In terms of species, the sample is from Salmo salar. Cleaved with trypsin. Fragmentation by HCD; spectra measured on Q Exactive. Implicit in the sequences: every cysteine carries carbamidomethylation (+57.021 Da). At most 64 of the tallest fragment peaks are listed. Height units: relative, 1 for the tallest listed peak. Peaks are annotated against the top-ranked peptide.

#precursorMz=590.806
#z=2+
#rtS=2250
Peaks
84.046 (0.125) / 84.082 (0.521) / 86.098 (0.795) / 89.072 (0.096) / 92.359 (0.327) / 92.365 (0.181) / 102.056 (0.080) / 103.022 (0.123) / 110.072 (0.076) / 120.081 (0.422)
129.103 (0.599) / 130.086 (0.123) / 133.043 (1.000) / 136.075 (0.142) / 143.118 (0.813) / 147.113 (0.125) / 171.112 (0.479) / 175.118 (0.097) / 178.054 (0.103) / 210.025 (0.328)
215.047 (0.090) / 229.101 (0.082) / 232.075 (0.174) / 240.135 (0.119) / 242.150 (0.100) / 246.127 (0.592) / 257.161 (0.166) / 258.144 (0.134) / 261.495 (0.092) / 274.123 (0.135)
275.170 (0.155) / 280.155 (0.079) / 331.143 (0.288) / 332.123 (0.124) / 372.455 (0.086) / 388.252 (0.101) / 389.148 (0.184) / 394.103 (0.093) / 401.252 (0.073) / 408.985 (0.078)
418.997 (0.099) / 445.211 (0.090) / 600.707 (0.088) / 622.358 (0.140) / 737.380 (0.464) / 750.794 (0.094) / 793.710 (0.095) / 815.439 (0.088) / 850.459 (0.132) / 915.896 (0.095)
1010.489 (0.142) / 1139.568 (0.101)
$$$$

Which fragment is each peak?
y1 +K = 147.113, y2 +Q = 275.170, y3 +L = 388.252, y5 +FS = 622.358, y6 +D = 737.380, y7 +L = 850.459, y8 +C = 1010.489, b2 +VA = 171.112, b3 +C = 331.143, y1-H2O = 129.103, y1-NH3 = 130.086, y2-H2O = 257.161, y2-NH3 = 258.144, a2 = 143.118, int(CLD) = 389.148, immonium K-NH3 = 84.082, immonium L/I = 86.098, immonium F = 120.081, immonium C(cam) = 133.043

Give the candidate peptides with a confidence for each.
VACLDFSLQK
Conf.: confident